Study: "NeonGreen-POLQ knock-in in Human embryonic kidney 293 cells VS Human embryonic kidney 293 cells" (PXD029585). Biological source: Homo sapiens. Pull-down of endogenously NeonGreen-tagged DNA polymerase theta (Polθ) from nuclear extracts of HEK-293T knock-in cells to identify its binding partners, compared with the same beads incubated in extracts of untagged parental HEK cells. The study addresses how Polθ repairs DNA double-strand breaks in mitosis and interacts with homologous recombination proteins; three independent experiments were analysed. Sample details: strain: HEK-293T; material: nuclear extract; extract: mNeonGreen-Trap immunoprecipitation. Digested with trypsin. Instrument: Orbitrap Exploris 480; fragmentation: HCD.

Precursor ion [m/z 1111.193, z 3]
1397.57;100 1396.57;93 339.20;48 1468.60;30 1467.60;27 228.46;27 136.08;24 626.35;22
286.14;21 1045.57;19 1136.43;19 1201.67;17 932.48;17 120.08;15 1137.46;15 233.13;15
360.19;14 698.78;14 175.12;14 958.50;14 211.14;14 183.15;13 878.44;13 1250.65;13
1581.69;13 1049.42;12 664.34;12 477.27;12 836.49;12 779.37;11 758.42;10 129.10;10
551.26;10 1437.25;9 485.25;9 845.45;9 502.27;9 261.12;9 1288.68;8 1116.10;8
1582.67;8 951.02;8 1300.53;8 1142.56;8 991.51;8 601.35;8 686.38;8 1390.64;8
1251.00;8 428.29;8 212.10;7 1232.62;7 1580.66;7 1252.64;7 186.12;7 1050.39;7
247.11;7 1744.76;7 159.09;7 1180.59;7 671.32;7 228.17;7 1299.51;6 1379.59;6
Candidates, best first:
* YTIVVSATASDAAPLQYLAPYSGCSMGEYFR - strong
Calculated monoisotopic mass: 3330.5577 Da | Cleavages seen: 10 of 30 | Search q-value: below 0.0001 | Protein: ATP synthase F(1) complex subunit alpha, mitochondrial (ATP5F1A, P25705) | Precursor neutral mass: 3330.557 Da | Stretches of unproven order: Y1-V4, V5-Y17, G23-M26, G27-E28, Y29-F30
Marked peaks: 120.08 = immonium F, 136.08 = immonium Y, 175.12 = y1, 247.11 = b2-H2O, 339.20 = internal-PLQ, 360.19 = b3-H2O, 477.27 = b4, 485.25 = y3, 502.27 = internal-PLQY, 671.32 = y5, 698.78 = y12(2+), 1049.42 = y9, 1136.43 = y10, 1232.62 = b13-H2O, 1299.51 = y11, 1396.57 = y12, 1397.57 = y12 13C, 1467.60 = y13, 1468.60 = y13 13C, 1580.66 = y14